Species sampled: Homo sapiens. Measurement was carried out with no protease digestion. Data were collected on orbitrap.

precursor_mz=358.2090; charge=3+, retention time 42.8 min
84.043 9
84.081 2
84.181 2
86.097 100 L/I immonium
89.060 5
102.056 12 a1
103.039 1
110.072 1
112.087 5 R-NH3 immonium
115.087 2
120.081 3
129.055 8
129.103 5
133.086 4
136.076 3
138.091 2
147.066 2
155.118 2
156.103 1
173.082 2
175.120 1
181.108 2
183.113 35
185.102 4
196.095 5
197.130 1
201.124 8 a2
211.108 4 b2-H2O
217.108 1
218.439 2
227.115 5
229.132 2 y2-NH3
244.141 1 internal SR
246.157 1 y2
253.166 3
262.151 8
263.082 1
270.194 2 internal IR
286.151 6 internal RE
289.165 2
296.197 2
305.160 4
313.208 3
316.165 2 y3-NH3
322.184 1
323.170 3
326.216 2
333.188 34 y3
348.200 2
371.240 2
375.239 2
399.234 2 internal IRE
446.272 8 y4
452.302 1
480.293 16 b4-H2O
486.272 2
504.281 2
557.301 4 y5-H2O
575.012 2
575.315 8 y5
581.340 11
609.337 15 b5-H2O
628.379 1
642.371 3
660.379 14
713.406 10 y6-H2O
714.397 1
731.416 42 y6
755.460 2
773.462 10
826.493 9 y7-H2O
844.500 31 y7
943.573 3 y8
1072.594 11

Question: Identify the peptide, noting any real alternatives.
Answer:
#1 EVIRELSRA 99%